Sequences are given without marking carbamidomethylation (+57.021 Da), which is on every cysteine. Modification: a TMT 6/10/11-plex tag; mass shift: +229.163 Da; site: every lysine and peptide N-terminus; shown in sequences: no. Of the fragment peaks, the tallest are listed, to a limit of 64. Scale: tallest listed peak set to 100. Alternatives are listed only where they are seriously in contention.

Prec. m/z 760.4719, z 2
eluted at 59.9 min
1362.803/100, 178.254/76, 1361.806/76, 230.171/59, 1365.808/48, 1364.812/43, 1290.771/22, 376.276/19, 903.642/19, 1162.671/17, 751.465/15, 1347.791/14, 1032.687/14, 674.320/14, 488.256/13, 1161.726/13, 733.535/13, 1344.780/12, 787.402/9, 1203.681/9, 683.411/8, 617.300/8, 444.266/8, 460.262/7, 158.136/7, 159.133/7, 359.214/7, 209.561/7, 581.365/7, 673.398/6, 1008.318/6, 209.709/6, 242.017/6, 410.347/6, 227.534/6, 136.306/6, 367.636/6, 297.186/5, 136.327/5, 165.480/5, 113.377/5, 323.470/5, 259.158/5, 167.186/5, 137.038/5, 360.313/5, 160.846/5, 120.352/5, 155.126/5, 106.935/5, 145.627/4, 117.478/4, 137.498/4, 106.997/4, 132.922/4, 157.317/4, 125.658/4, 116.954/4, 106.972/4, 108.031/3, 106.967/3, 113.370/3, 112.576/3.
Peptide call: EEEGLKK
Confidence: high
Chemical formula: C59[13C]12H121N12[15N]3O20
Monoisotopic mass: 1518.9226 Da
Explained intensity: 26%
Neutral mass: 1518.929 Da
Residues the ladder does not order: none
Interpreted peaks: 230.171: intact tag, 359.214: b1, 376.276: y1, 460.262: a2, 488.256: b2, 581.365: y6^2+, 617.300: b3, 674.320: b4, 733.535: y2, 751.465: precursor-H2O^2+, 787.402: b5, 903.642: y4, 1032.687: y5, 1161.726: y6

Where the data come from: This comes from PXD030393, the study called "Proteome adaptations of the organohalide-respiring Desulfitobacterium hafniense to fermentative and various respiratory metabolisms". Sample organism: Desulfitobacterium hafniense DCB-2. The digesting enzyme was trypsin. Spectra from Orbitrap Fusion Lumos, fragmentation method HCD.